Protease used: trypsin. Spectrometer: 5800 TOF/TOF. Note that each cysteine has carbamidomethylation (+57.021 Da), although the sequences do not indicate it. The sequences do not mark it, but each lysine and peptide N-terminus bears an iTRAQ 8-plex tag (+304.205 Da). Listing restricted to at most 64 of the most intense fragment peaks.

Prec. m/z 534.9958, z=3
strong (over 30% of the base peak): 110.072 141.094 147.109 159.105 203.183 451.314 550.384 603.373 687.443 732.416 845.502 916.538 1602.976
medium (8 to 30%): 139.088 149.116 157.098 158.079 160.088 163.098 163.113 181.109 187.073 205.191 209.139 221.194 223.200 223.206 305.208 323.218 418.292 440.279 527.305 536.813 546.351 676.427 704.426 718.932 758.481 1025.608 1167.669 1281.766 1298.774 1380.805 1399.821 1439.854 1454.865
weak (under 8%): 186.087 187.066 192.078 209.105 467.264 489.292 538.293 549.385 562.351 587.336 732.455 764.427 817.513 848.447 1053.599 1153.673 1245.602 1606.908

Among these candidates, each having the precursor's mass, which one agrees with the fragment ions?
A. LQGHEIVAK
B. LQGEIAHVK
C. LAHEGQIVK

B, sequence LQGEIAHVK. Count the b and y ions that match: 4 for A, 12 for B and 6 for C.

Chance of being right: 99%
Peak annotations: 110.072 immonium H | 186.087 QG internal | 418.292 b1 | 451.314 y1 | 527.305 b7++ | 546.351 b2 | 550.384 y2 | 603.373 b3 | 687.443 y3 | 704.426 a4 | 732.416 b4 | 758.481 y4 | 845.502 b5 | 916.538 b6 | 1053.599 b7 | 1167.669 y8-H2O | 1602.976 precursor